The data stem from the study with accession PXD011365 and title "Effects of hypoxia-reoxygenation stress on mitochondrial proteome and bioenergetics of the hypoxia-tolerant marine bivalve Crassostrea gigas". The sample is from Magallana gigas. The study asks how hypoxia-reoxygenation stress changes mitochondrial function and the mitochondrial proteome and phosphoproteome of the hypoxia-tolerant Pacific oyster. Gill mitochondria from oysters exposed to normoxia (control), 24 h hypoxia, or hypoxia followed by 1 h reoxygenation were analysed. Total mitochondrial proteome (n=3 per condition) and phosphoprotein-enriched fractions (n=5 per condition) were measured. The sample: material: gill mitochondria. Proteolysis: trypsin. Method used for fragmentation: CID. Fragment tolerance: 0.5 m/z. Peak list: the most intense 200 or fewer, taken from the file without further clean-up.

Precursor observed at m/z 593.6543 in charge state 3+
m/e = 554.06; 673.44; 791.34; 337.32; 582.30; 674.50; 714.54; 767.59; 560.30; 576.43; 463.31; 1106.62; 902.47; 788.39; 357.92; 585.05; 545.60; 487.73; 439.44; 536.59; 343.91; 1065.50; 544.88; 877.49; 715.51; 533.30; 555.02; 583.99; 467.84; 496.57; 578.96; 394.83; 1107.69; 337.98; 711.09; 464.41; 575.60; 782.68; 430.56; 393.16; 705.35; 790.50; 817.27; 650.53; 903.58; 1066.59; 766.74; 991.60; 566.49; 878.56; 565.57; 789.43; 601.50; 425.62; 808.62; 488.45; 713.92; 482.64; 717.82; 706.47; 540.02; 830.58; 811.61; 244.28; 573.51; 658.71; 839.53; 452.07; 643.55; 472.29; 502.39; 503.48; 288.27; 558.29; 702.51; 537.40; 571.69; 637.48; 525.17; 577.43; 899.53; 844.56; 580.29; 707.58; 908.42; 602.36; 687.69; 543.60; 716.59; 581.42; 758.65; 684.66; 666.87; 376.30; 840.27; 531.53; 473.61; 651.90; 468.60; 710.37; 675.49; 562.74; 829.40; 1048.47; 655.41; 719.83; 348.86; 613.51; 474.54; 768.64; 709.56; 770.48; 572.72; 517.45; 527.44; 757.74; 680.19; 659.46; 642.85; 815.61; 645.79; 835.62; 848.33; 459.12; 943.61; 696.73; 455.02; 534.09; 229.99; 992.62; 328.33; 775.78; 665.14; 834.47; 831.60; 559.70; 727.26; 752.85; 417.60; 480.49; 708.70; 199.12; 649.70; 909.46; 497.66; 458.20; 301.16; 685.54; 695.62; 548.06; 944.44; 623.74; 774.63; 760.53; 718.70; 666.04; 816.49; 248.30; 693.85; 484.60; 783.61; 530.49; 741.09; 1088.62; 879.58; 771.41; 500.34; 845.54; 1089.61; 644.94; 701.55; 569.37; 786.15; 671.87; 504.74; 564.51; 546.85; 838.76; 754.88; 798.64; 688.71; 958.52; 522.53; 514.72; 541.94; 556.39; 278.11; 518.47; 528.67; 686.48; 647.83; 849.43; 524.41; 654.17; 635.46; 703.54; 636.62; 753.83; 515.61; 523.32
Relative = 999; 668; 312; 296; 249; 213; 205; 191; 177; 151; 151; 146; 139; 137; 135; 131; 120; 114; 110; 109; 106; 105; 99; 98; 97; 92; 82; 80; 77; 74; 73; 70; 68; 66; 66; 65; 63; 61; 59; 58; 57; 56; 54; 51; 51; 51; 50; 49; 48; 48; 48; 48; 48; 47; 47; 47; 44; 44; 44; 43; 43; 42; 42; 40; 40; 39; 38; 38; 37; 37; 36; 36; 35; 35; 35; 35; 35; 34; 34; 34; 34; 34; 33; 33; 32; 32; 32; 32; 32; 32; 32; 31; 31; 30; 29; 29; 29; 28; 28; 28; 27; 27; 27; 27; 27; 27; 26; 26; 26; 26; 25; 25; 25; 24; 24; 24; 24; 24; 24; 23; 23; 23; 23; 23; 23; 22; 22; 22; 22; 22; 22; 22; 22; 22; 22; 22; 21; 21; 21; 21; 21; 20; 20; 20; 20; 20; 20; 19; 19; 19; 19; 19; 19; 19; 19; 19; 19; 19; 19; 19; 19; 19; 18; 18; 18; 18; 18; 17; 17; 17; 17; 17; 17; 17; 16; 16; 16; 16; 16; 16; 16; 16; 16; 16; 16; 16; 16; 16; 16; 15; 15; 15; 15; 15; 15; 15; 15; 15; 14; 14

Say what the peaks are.
ion	m/z
b(2)+	199.12
y(6)++	337.32
b(6)++	357.92
y(3)+	376.30
b(7)++	439.44
y(4)+	463.31
b(4)+	502.39
y(9)++	533.30
b(9)-H2O++	544.88
b(9)++	554.06
y(14)+++	560.30
y(5)+	576.43
y(5)+ isotope	577.43
y(6)+	673.44
y(6)+ isotope	674.50
b(6)+	714.54
b(6)+ isotope	715.51
y(7)+	788.39
y(7)+ isotope	789.43
y(13)++	791.34
b(7)+	877.49
b(7)+ isotope	878.56
y(8)+	902.47
y(8)+ isotope	903.58
b(8)+	991.60
b(8)+ isotope	992.62
y(9)+	1065.50
y(9)+ isotope	1066.59
b(9)+	1106.62
b(9)+ isotope	1107.69

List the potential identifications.
TPFRVIYNDPLSQTK
Confidence in the match: very high, 99%

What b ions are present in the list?
b2, b4, b6, b7, b8 and b9.

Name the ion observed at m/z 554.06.
The ion b(9)++ accounts for m/z 554.06: the first 9 residues (TPFRVIYND), charge 2+.

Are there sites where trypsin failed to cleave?
1, located after R4.

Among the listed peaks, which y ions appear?
y3, y4, y5, y6, y7, y8, y9, y13 and y14.